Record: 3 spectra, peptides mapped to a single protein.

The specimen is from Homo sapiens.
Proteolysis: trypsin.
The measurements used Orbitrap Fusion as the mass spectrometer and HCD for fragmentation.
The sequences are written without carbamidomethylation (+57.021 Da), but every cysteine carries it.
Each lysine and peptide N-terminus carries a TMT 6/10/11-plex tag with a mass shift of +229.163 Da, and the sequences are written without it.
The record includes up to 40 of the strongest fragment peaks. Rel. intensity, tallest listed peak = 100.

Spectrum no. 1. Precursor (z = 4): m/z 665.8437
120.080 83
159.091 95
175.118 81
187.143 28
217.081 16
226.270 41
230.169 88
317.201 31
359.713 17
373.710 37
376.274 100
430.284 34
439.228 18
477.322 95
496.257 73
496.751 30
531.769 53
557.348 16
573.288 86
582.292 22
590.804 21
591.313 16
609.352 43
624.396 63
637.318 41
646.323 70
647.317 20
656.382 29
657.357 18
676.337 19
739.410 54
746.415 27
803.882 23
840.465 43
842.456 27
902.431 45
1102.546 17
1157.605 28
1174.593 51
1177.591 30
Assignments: y1 376.27, y2 477.32, y3 624.40, y4 739.41, y5 840.47, b3 609.35, b4 746.42, b4++ 373.71, b5++ 439.23, b6++ 496.26, b7++ 531.77, b8++ 582.29, b9++ 646.32, b11++ 803.88, b8-H2O++ 573.29, b9-H2O++ 637.32, b13-NH3++ 902.43, TD internal 217.08, F immonium 120.08, W immonium 159.09, cleaved tag 230.17
Possible peptides:
* EHIHMNATQWETLTDFTK (0.99)

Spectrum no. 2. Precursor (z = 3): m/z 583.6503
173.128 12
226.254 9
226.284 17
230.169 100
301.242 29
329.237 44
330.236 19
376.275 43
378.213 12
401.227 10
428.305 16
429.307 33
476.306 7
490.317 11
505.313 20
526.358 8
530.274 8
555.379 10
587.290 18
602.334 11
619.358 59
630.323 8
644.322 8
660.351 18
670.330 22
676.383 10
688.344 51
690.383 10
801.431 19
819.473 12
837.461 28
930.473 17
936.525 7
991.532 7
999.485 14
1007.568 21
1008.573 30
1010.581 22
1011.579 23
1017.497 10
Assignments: y1 376.28, y2 505.31, y3 619.36, y5 819.47, b2 401.23, b3 530.27, b4 587.29, b5 688.34, b6 801.43, b7 930.47, b8 1017.50, y3-NH3 602.33, b5-H2O 670.33, b8-H2O 999.49, a5 660.35, cleaved tag 230.17
Possible peptides:
* GNEGTLESINEK (0.99)

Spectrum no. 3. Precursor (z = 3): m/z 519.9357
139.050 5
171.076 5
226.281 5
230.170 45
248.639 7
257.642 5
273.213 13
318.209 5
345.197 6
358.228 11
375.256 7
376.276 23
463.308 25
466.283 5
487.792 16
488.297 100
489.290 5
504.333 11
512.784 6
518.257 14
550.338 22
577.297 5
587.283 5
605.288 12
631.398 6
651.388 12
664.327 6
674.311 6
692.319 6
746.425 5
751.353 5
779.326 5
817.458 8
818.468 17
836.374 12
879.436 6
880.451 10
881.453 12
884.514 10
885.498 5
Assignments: y1 376.28, y2 463.31, y3 550.34, y4 651.39, b2 358.23, b3 518.26, b4 605.29, b5 692.32, b7 836.37, b4-H2O 587.28, b5-H2O 674.31, a4 577.30, a5 664.33, cleaved tag 230.17
Possible peptides:
* GACSSSGATSSK (0.99)

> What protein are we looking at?
DNA/RNA-binding protein KIN17 (KIN, O60870).

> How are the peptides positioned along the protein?
EHIHMNATQWETLTDFTK (103-120), GACSSSGATSSK (210-221), GNEGTLESINEK (352-363).

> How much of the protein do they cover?
covered=42; length=393 residues; coverage=11%